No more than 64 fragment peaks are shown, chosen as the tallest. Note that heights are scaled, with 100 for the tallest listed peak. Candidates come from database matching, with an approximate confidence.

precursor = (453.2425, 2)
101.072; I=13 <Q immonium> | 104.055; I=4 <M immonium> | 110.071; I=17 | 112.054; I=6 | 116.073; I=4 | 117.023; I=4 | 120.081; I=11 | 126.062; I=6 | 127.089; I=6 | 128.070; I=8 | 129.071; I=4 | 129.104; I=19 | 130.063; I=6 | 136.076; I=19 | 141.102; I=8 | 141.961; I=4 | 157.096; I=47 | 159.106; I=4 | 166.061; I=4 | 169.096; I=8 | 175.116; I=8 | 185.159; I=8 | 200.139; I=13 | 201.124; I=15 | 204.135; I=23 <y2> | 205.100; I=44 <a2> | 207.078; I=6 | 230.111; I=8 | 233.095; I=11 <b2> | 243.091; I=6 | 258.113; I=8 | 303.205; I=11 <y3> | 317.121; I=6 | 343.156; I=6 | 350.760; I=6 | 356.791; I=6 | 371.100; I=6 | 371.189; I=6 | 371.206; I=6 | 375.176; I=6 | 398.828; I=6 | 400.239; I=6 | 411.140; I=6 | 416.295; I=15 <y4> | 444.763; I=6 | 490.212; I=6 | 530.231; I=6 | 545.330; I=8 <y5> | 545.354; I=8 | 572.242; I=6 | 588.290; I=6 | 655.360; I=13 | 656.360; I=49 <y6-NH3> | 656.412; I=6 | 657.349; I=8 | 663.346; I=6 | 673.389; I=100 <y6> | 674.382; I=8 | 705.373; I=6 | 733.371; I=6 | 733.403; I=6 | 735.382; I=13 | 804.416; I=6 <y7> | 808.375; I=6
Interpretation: TMQEIVGK, very strong, 99%
Mods: none; Formula: C38H68N10O13S; Calculated monoisotopic mass: 904.4688 Da; Matched intensity: 39%; Cleavages seen: 6 of 7; Measured neutral mass: 904.470 Da; Residues the ladder does not order: G7-K8

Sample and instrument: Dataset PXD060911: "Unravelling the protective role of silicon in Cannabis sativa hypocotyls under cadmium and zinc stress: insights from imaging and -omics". The sample under study is from Cannabis sativa. The sample: material: hypocotyl; treatment: cadmium + silicon. Digestion of the proteins employed trypsin. Fragmentation by CID; spectra measured on TripleTOF 6600.